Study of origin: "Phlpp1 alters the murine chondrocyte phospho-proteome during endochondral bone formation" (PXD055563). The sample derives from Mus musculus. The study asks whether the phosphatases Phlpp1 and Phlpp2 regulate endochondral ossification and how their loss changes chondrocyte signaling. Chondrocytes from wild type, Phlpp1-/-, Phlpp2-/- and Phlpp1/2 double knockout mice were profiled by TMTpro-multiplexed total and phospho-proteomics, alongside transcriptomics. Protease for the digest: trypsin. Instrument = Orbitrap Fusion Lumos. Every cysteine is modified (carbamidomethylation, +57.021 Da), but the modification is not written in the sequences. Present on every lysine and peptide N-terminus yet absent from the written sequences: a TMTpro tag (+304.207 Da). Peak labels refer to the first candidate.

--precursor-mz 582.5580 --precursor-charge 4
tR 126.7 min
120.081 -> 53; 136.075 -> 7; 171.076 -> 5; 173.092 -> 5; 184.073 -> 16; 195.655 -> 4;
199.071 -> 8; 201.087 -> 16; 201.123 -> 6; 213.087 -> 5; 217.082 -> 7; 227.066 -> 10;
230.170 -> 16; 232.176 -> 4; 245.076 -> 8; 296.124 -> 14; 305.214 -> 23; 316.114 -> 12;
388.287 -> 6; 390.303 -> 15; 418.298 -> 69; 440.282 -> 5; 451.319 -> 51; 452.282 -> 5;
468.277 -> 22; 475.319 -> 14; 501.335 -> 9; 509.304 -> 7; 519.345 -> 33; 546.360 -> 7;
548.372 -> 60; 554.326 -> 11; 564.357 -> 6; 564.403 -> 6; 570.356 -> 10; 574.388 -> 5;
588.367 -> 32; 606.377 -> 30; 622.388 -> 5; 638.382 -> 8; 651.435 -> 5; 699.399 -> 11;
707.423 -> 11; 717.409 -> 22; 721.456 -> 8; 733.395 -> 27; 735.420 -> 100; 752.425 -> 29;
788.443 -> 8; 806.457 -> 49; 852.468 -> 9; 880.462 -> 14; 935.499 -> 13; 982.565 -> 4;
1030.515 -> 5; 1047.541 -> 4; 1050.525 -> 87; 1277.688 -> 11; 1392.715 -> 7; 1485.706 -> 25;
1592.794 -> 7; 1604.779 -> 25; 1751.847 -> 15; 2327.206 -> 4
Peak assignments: nothing assigned
Suggested sequence: unassigned